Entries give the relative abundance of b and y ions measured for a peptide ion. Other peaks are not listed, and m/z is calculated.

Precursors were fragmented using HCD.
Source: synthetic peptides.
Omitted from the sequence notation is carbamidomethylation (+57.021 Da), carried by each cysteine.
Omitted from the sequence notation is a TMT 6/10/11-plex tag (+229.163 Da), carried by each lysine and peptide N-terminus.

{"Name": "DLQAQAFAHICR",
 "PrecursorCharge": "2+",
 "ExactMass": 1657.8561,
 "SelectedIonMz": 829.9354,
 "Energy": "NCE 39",
 "ms2": [[175.119, 35, "y1"], [335.150, 19, "y2"], [345.197, 100, "b1"], [448.234, 8, "y3"], [458.281, 39, "b2"], [585.293, 14, "y4"], [586.340, 49, "b3"], [606.322, 9, "b9²⁺"], [656.330, 14, "y5"], [657.377, 21, "b4"], [785.435, 32, "b5"], [803.398, 10, "y6"], [856.473, 37, "b6"], [874.435, 15, "y7"], [1002.494, 13, "y8"], [1003.541, 31, "b7"], [1073.531, 21, "y9"], [1074.578, 39, "b8"], [1201.589, 12, "y10"], [1211.637, 4, "b9"], [1314.674, 20, "y11"]]}

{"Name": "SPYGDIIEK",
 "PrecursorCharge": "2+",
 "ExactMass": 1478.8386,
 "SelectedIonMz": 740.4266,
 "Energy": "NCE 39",
 "ms2": [[317.202, 100, "b1"], [376.276, 66, "y1"], [505.318, 54, "y2"], [577.318, 9, "b3"], [582.329, 4, "y8²⁺"], [618.402, 42, "y3"], [634.340, 6, "b4"], [731.486, 36, "y4"], [749.367, 75, "b5"], [846.513, 12, "y5"], [862.451, 25, "b6"], [903.535, 21, "y6"], [975.535, 13, "b7"], [1066.598, 8, "y7"], [1104.578, 9, "b8"], [1163.651, 36, "y8"]]}

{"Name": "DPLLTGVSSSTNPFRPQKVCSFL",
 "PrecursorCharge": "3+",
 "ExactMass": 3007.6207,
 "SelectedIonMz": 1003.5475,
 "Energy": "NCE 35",
 "ms2": [[132.102, 2, "y1"], [279.170, 1, "y2"], [345.197, 100, "b1"], [442.250, 5, "b2"], [555.334, 15, "b3"], [668.418, 17, "b4"], [682.390, 1, "y9²⁺"], [769.466, 6, "b5"], [804.450, 7, "y11²⁺"], [826.487, 8, "b6"], [861.472, 3, "y12²⁺"], [901.486, 6, "b15²⁺"], [925.556, 7, "b7"], [955.511, 3, "y14²⁺"], [982.559, 5, "y6"], [999.027, 5, "y15²⁺"], [1012.588, 3, "b8"], [1042.543, 6, "y16²⁺"], [1092.078, 2, "y17²⁺"], [1120.588, 8, "y18²⁺"], [1171.112, 12, "y19²⁺"], [1207.671, 13, "y8"], [1227.654, 6, "y20²⁺"], [1284.196, 3, "y21²⁺"], [1332.723, 25, "y22²⁺"], [1401.742, 2, "b12"], [1607.893, 2, "y11"]]}